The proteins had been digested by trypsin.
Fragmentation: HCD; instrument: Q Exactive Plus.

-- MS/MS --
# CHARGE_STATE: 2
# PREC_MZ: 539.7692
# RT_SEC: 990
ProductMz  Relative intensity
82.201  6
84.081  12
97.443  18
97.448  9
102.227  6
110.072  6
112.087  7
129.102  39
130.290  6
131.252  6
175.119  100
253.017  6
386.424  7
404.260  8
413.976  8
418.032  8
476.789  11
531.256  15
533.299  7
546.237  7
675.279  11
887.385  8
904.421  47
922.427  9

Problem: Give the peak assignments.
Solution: y1 175.12 | b7 904.42 | precursor-NH3++ 531.26 | imm. K-NH3 84.08 | b5 675.28 | y7 922.43 | b7-NH3 887.39 | y3 404.26 | y4 533.30 | b4 546.24 | imm. R-NH3 112.09

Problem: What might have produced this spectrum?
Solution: RMEEETKR
Match confidence: good, 90%

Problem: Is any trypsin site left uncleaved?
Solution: 2, namely after R1 and K7.

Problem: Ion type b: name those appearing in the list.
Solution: b4, b5 and b7.

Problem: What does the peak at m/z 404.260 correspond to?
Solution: m/z 404.260: y3, the last 3 residues (TKR), charge 1+.

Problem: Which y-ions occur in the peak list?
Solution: y1, y3, y4 and y7.